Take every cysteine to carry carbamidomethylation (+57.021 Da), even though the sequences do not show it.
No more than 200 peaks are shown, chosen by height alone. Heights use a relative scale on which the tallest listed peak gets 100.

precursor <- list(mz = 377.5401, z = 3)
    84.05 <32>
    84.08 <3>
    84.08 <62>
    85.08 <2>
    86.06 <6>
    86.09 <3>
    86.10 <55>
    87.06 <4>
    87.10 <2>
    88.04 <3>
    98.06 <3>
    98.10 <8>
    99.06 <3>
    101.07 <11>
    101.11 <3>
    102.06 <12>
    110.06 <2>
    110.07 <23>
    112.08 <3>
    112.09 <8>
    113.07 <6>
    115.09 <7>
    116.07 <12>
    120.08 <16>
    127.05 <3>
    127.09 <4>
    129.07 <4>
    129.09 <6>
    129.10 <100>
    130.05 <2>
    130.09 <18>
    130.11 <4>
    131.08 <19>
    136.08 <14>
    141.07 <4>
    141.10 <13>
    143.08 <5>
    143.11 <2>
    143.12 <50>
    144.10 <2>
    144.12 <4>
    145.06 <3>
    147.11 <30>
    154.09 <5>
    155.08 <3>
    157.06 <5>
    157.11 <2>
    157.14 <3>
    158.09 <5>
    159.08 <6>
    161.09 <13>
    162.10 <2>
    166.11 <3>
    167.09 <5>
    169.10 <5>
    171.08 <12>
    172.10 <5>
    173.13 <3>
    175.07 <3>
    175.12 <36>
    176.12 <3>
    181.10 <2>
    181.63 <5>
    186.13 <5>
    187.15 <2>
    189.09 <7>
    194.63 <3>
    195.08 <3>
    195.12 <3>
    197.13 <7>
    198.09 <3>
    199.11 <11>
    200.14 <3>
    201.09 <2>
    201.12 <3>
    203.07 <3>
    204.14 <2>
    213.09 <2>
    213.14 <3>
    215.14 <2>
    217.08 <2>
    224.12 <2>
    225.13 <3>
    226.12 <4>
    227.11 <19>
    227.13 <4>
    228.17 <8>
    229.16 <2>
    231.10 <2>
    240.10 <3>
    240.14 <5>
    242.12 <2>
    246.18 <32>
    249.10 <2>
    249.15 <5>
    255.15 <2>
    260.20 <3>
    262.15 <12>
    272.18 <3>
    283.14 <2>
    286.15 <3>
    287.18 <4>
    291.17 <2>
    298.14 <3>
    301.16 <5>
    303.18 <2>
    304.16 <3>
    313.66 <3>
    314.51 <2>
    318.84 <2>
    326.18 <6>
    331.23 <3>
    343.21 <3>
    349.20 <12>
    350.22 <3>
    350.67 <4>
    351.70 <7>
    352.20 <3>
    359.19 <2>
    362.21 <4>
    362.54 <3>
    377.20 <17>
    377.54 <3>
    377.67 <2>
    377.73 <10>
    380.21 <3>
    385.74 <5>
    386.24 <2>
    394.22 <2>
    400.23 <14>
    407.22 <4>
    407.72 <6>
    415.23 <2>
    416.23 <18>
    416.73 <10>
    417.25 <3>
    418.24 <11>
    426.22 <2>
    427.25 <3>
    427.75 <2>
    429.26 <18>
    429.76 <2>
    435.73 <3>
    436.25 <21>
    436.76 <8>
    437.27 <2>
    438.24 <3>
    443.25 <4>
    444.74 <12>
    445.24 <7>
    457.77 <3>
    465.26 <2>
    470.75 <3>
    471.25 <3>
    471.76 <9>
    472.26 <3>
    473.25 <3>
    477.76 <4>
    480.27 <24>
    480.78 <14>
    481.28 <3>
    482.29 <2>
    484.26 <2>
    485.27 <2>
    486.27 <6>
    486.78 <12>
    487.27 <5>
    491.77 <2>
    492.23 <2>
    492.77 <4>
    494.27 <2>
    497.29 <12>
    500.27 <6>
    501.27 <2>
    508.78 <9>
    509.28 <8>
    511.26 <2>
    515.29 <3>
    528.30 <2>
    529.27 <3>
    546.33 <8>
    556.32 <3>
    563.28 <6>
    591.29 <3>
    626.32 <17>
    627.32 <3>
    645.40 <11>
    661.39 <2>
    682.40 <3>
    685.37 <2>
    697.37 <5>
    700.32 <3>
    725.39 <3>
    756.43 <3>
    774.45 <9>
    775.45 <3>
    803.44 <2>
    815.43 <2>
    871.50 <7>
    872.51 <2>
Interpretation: TSAPEVKGDVK
Probability: 0.99
Competing matches: none in contention
Precursor error: +0.5 ppm
Backbone bonds with an ion: 9 of 10
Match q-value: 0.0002
Source protein: AHNAK nucleoprotein (Ahnak, E9Q616)
Position in protein: 526-536
Order taken from the database: G8-D9
Assignments: 147.11 -> y1, 246.18 -> y2, 418.24 -> y4, 546.33 -> y5, 645.40 -> y6, 774.45 -> y7, 871.50 -> y8, 436.25 -> y8++, 291.17 -> y8+++, 515.29 -> y10++, 189.09 -> b2, 129.10 -> y1-H2O, 130.09 -> y1-NH3, 228.17 -> y2-H2O, 229.16 -> y2-NH3, 427.25 -> y8-H2O++, 171.08 -> b2-H2O, 242.12 -> b3-H2O, 161.09 -> a2, 84.05 -> imm. E-H2O, 84.08 -> imm. K-NH3, 88.04 -> imm. D, 101.11 -> imm. K, 102.06 -> imm. E, 85.08 -> imm. K-NH3 iso1, 130.11 -> y1-H2O iso1, 162.10 -> a2 iso1, 436.76 -> y8++ iso1, 775.45 -> y7 iso1, 872.51 -> y8 iso1

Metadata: organism=Mus musculus. Sample details: material: keratinocytes; genotype: Cre-inducible TurboID-MAP3K1 transgenic. Digestion enzyme: trypsin. Acquisition details: instrument Orbitrap Eclipse, fragmentation HCD.